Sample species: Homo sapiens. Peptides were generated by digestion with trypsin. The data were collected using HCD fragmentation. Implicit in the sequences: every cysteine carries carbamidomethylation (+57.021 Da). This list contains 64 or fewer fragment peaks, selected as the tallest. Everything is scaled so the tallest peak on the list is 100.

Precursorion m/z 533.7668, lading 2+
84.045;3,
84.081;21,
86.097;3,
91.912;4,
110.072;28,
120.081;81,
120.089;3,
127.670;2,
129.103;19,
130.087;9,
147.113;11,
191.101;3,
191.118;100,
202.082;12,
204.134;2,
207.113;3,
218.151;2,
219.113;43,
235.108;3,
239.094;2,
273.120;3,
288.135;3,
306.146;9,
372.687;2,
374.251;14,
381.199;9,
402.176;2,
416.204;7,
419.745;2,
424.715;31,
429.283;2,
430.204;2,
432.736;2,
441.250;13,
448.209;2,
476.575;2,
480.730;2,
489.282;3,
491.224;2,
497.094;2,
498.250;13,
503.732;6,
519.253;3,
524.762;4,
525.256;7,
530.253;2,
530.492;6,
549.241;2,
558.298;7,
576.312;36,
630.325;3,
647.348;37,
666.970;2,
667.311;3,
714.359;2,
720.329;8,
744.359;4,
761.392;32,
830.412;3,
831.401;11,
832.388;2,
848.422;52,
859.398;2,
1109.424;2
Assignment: AFSNASDRAK [confident, 99%]
Modifications: none
Chemical formula: C44H71N15O16
Mass error: -1.2 ppm
Bonds covered: 9 of 9
Order taken from the database: none
Ion assignments:
ion	m/z
a2	191.12
F immonium	120.08
y8	848.42
b2	219.11
y6	647.35
y5	576.31
y7	761.39
y8^2	424.72
K-NH3 immonium	84.08
y1-H2O	129.10
y3	374.25
y9^2	498.25
int. SN	202.08
y8-NH3	831.40
y1	147.11
b3	306.15
y1-NH3	130.09
y7^2	381.20
y8-NH3^2	416.20
parent-NH3^2	525.26
y5-H2O	558.30
parent-H2O^2	524.76
y7-NH3	744.36
int. SNA	273.12
b3-H2O	288.14
y4	489.28
int. FS	235.11
int. FS-CO	207.11
y8-H2O	830.41
y6-NH3	630.33
y7-NH3^2	372.69
b5	491.22
b4-H2O	402.18
y2	218.15
int. ASDR	430.20